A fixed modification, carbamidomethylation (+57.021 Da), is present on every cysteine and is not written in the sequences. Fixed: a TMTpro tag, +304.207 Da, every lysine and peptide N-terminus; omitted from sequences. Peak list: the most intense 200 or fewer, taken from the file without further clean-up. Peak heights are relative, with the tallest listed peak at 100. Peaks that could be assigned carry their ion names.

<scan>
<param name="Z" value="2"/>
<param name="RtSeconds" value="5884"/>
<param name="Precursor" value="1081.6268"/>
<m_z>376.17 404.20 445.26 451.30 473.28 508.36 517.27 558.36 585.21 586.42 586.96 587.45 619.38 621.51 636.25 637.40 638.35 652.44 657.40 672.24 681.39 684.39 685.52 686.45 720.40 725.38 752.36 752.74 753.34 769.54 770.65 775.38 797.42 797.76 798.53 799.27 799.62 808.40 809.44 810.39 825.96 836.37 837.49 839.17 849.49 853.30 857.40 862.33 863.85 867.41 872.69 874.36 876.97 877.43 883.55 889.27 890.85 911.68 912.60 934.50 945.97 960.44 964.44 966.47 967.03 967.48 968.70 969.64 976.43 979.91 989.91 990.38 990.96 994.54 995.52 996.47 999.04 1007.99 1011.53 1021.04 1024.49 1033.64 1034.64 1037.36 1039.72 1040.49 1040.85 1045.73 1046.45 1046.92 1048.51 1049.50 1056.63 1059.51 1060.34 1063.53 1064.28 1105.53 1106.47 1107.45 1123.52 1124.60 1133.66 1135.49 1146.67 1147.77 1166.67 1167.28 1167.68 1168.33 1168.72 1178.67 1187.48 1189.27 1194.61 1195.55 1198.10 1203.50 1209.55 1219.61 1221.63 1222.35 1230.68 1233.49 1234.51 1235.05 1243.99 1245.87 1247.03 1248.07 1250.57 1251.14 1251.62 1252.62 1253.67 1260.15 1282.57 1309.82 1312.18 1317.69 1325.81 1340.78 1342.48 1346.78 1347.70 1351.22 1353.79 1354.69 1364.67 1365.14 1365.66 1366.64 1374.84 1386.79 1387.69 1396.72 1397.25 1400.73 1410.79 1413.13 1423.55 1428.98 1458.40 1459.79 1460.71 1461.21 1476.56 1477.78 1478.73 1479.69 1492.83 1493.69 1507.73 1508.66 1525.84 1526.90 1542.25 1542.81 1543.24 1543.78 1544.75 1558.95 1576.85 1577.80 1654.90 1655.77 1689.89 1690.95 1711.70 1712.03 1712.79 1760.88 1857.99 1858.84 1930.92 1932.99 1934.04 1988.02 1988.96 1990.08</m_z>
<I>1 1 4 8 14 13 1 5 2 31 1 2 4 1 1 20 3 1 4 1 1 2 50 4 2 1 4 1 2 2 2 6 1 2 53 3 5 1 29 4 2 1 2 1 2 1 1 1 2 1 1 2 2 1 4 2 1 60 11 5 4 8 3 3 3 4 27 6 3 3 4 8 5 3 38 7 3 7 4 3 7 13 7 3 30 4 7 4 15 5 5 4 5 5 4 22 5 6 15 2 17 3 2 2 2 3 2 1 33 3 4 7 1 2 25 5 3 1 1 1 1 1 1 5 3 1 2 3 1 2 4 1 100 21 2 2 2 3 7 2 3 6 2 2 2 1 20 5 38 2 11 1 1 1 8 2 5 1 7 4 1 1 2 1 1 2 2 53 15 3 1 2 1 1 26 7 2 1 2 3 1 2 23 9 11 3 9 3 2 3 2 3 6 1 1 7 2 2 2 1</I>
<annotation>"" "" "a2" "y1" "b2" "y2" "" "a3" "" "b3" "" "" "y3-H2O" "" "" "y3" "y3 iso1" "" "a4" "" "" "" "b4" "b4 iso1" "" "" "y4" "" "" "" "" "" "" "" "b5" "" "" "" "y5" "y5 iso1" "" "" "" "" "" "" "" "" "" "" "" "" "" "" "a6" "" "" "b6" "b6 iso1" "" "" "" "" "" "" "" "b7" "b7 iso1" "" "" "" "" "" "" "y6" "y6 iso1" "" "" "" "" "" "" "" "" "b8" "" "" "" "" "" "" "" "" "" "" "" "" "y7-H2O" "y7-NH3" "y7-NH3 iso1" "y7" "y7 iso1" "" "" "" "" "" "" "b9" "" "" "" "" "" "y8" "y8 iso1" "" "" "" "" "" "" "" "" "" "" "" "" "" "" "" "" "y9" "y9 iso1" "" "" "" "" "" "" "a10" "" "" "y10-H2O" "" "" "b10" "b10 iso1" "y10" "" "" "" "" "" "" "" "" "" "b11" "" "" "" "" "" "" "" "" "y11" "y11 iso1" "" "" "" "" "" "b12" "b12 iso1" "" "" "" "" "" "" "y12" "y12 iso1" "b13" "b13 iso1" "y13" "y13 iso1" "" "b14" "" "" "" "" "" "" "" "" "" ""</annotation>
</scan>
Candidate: PALVLLGAQWGDEGK 0.99
Formula: C87[13C]14H162N20[15N]4O27; Precursor error: -0.1 ppm; Protein match: Adenylosuccinate synthetase (purA, A0A291QCP7); Location: 2-16; Species: Streptomyces formicae; Neutral mass: 2161.239 Da; Stretches of unproven order: P1-A2

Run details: The biological source of the sample is Streptomyces formicae. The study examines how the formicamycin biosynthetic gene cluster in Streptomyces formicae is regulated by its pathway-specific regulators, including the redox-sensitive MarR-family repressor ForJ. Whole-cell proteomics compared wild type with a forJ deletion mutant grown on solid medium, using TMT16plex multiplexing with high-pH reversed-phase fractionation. Experimental condition: material: whole-cell biomass; medium: SFM agar; time: 5 days growth. The digesting enzyme was trypsin. Spectra were recorded on Orbitrap Eclipse using CID fragmentation. The fragment scans are low resolution (about ±0.5 m/z).